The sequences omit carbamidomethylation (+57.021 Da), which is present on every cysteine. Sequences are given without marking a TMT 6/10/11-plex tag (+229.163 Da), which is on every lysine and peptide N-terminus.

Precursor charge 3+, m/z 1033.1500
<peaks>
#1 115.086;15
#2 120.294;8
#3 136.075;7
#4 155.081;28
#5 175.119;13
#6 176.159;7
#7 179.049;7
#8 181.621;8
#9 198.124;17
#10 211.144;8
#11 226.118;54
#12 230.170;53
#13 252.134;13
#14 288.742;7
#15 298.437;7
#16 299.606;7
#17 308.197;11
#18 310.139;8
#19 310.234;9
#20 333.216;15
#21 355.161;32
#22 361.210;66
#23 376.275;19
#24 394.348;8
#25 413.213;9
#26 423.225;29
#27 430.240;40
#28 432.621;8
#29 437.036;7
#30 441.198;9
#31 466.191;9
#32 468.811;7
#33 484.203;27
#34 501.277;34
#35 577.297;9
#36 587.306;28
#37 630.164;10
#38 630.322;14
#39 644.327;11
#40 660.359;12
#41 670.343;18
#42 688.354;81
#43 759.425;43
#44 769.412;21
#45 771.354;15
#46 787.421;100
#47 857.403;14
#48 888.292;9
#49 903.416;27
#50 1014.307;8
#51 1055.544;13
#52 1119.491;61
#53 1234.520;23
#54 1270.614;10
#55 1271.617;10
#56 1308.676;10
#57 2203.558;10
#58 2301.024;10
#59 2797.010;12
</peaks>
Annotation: 175.119 = y1, 430.240 = y4, 501.277 = y5, 630.322 = y6, 903.416 = y9, 1119.491 = y11, 1234.520 = y12, 771.354 = y15(2+), 361.210 = b1, 587.306 = b3, 688.354 = b4, 787.421 = b5, 1270.614 = b9, 413.213 = y4-NH3, 670.343 = b4-H2O, 769.412 = b5-H2O, 333.216 = a1, 660.359 = a4, 759.425 = a5, 155.081 = int(PG), 198.124 = int(PQ-CO), 211.144 = int(PL), 226.118 = int(PQ), 252.134 = int(PGP), 308.197 = int(PPL), 355.161 = int(PQE), 423.225 = int(PPLN(deam)), 484.203 = int(PQEE), 577.297 = int(PGPPLN(deam)), 230.170 = cleaved tag, 1271.617 = b9 M+1
Leading candidate: MPETVPQEEMPGPPLN(deam)SESGEEAPTGR at M+1
Probability: 0.90
Modifications: deamidation on N16
Monoisotopic mass: 3095.4266 Da
Intensity explained: 78%
Bonds covered: 13 of 26
Protein: DNA-directed RNA polymerase I subunit RPA34 (POLR1G, O15446)
Residues: 472-498

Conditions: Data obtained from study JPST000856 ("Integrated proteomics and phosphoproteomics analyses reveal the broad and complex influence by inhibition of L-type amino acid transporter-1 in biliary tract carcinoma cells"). Organism: Homo sapiens. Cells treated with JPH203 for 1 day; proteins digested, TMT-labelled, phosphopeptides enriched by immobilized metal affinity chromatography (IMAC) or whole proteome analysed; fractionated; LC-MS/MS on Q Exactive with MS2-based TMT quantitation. The sample: strain: KKU-213; material: biliary tract cancer cells; extract: whole proteome. Digestion enzyme: trypsin. Acquisition was done on Q Exactive.